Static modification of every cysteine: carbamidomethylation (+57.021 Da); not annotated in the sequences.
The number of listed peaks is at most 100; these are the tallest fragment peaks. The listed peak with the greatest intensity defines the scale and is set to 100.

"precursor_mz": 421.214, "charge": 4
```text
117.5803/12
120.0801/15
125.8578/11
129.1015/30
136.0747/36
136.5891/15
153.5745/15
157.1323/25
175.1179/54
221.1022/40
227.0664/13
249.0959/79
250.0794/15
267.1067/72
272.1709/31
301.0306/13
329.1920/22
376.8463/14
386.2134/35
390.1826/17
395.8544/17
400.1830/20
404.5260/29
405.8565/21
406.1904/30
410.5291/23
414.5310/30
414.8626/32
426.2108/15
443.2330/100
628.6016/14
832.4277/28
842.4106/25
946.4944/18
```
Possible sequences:
#1 EHPYGTSRPTIGGGPR [0.90]
Mods: none
Monoisotopic mass: 1680.8332 Da
Bonds covered: 6 of 15
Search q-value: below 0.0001
Protein: Uncharacterized protein (NITMOv2_1456, A0A0K2GAA6)
Protein positions: 132-147
Order taken from the database: E1-H2, P3-I11
Labelled peaks:
443.2330 → y_5
249.0959 → b_2-H2O
267.1067 → b_2
175.1179 → y_1
136.0747 → Y immonium
386.2134 → y_4
272.1709 → y_2
329.1920 → y_3
426.2108 → y_5-NH3
136.5891 → y_2²⁺

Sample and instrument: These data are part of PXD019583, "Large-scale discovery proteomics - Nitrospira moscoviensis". The sample comes from Nitrospira moscoviensis. Recorded for this sample: run type: fraction series; strain: M-1; genome: NZ_CP011801.1; material: cells; medium: NOB mineral salts medium with nitrite; setting: membrane bioreactor, steady state; extract: soluble protein fraction, high pH reversed-phase fractionated; fraction: high pH fraction 8. Digestion enzyme: trypsin. Instrument: Q Exactive.